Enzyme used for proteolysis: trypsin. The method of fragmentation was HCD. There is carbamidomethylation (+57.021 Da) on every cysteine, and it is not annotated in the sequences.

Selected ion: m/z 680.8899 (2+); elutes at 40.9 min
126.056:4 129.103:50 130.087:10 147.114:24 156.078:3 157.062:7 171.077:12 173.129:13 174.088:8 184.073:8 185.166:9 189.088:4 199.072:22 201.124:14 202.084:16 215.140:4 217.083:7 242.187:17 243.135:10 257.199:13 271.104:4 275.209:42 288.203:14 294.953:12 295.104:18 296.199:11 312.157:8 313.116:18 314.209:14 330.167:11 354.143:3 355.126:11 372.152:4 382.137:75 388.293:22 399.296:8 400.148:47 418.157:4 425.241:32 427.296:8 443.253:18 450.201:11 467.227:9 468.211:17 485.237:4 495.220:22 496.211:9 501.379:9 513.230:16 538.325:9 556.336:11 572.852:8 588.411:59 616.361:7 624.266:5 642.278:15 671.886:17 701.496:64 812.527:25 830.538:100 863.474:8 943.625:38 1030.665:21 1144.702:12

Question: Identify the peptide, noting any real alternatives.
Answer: ESNSLEISLIKK (secure)

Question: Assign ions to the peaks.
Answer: 830.54 y7; 701.50 y6; 588.41 y5; 129.10 y1-18; 400.15 b4-18; 275.21 y2; 943.63 y8; 812.53 y7-18; 147.11 y1; 388.29 y3; 199.07 b2-18; 1030.67 y9; 443.25 SLEI internal; 313.12 b3-18; 671.89 p-18^2+; 242.19 IK internal; 202.08 SN internal; 513.23 b5-18; 642.28 b6-18; 314.21 ISL internal; 201.12 SL internal; 257.20 y2-18; 173.13 SL-28 internal; 1144.70 y10; 296.20 ISL-18 internal; 330.17 SLE internal; 130.09 y1-17; 243.14 LE internal; 501.38 y4; 174.09 SN-28 internal; 184.07 SN-18 internal; 572.85 y10^2+; 312.16 SLE-18 internal; 427.30 ISLI internal; 217.08 b2; 418.16 b4; 189.09 a2; 215.14 LE-28 internal

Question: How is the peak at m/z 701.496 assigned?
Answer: It is y6 at m/z 701.496: the last 6 residues (ISLIKK), charge 1+.